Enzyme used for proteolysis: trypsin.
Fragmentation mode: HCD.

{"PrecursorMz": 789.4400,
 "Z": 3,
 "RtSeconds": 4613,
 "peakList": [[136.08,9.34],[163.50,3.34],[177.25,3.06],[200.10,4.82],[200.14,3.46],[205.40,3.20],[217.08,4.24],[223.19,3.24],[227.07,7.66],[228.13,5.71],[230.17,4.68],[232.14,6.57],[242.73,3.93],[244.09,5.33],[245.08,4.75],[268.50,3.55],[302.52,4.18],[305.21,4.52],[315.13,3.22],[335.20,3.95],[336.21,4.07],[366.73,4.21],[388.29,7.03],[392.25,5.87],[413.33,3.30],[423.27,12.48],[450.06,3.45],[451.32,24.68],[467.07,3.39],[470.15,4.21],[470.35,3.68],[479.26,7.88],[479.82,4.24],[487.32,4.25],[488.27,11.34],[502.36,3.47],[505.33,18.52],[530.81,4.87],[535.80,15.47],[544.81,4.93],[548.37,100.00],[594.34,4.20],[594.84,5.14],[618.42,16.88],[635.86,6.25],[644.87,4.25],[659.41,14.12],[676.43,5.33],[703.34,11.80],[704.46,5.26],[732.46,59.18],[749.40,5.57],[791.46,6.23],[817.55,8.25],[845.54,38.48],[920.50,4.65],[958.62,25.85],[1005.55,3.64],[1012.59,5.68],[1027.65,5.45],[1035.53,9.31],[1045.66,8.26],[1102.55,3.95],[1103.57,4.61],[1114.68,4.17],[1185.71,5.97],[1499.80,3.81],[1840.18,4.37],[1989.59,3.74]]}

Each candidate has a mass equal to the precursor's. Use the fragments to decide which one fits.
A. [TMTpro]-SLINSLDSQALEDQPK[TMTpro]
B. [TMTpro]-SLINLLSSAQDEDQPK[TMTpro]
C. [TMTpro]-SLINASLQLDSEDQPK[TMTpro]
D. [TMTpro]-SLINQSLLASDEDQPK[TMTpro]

(B)
Match counts for b and y ions: 9 for A, 13 for B, 9 for C and 10 for D.

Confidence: 99%
Interpreted peaks:
- 200.10: internal AQ
- 200.14: internal IN-CO
- 217.08: internal DE-CO
- 227.07: internal DE-H2O
- 228.13: internal IN
- 244.09: internal QD
- 245.08: internal DE
- 305.21: whole tag
- 315.13: internal AQD
- 392.25: b1
- 451.32: y1
- 487.32: b2-H2O
- 505.33: b2
- 548.37: y2
- 618.42: b3
- 659.41: y3-NH3
- 676.43: y3
- 704.46: a4
- 732.46: b4
- 791.46: y4
- 817.55: a5
- 845.54: b5
- 920.50: y5
- 958.62: b6
- 1027.65: b7-H2O
- 1035.53: y6
- 1045.66: b7
- 1114.68: b8-H2O
- 1185.71: b9-H2O